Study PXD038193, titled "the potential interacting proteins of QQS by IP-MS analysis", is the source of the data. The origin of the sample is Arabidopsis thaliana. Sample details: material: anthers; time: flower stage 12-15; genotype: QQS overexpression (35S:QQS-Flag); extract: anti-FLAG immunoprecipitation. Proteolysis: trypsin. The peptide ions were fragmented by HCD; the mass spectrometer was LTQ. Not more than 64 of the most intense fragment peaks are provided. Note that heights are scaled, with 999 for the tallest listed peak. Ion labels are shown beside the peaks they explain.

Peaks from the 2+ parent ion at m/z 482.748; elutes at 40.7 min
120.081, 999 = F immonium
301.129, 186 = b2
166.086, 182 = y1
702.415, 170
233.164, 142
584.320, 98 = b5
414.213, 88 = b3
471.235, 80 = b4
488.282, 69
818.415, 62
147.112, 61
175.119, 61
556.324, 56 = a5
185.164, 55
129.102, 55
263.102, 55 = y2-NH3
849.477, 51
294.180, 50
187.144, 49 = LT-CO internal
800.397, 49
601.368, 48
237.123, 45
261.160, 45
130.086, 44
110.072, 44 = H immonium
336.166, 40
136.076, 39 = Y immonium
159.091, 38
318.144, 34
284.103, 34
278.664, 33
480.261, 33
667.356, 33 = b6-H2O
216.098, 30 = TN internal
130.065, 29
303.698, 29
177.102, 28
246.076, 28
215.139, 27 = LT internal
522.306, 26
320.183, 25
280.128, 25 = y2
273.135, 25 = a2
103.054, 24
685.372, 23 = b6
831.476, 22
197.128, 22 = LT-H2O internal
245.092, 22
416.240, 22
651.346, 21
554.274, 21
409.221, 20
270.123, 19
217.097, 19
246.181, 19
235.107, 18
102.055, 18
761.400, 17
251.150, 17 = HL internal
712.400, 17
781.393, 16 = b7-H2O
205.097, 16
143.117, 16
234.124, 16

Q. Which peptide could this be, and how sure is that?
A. YHLGLTNF
Certainty: very high, 99%